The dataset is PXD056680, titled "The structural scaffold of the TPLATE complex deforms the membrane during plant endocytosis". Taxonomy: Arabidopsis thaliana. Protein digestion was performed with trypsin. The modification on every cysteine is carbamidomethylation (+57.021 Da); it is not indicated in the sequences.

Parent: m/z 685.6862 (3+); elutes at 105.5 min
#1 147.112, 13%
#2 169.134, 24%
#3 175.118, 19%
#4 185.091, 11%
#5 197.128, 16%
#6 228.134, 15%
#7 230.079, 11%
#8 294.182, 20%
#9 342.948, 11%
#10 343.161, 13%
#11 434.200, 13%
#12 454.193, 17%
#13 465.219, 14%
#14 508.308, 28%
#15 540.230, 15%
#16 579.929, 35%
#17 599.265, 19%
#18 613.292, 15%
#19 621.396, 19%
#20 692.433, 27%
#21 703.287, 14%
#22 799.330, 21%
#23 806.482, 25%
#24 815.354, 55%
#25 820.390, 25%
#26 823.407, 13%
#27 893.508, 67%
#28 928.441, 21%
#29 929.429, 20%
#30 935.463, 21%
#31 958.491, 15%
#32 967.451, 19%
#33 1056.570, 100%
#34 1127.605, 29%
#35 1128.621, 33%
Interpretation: LNDTEGANLAYSNAITLFK
Confidence in the match: 0.99
Modified residues: none
Precursor error: +2.3 ppm
Share of listed intensity explained: 53%
Backbone bonds with an ion: 12 of 18
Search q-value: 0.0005
Measured neutral mass: 2054.037 Da
Annotation:
y9+	1056.570
y8+	893.508
b8+	815.354
y10+	1127.605
y4+	508.308
y6+	692.433
y7+	806.482
b9+	928.441
y2+	294.182
y5+	621.396
b2+	228.134
b3+	343.161
y1+	147.112
internal ND	230.079